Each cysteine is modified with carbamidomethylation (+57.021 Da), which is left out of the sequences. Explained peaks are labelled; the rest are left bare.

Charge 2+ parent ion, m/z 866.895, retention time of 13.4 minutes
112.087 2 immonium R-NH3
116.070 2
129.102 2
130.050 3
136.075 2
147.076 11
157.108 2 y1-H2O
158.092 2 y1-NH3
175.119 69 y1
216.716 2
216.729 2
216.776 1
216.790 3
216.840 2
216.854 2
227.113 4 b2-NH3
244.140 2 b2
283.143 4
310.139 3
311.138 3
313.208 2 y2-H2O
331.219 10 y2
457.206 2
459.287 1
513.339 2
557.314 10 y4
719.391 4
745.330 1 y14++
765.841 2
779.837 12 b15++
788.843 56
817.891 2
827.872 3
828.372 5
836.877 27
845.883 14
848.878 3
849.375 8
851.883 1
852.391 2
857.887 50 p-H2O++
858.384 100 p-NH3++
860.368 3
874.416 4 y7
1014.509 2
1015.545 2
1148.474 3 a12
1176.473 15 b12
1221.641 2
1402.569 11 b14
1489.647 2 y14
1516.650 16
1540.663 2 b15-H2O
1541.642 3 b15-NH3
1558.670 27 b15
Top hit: SRMGPSGGEGMEPERR
Assignment confidence: very likely, 90%
Matched intensity: 63%; Species: Homo sapiens; Order not shown by the fragments: S1-R2, M3-E9, G10-E12, P13-E14

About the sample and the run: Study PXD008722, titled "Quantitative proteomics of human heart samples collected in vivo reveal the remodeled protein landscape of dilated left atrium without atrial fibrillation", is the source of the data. The biological material was derived from Homo sapiens. Experimental condition: material: right atrium biopsy; clinical group: mitral valve regurgitation; fraction: 12. The protease used was trypsin. Instrument and fragmentation method: Q Exactive, HCD.